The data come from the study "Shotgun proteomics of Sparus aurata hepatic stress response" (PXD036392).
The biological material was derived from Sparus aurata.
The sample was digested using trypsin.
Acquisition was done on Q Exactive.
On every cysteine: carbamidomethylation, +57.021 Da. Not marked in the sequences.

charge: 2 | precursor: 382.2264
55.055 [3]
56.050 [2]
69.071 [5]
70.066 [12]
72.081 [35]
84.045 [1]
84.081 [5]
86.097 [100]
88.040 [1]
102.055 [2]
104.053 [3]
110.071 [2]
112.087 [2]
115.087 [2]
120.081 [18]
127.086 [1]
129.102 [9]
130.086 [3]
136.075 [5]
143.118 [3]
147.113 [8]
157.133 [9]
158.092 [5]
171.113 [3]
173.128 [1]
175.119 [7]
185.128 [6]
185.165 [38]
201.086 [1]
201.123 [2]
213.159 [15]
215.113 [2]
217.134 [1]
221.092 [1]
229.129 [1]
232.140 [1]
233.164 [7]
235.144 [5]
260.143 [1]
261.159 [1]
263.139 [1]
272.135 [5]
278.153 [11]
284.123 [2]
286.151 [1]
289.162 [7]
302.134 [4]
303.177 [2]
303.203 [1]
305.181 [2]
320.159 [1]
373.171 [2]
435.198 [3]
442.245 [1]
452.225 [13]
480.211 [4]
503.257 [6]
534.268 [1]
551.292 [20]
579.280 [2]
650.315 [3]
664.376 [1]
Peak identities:
y1	175.119
y2	232.140
y3	289.162
y4	452.225
y5	551.292
y6	664.376
b2	213.159
y1-NH3	158.092
y2-NH3	215.113
y3-NH3	272.135
y4-NH3	435.198
y5-NH3	534.268
a2	185.165
int. YG	221.092
int. VY-CO	235.144
int. VY	263.139
int. VYG	320.159
immonium V	72.081
immonium L/I	86.097
immonium R-NH3	112.087
immonium Y	136.075
Peptide call: VIVYGGR (confidence 0.99)
Modifications: none | Formula: C35H58N10O9 | Calculated mass: 762.4388 Da | Precursor mass error: -0.8 ppm | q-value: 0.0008 | Neutral mass: 762.438 Da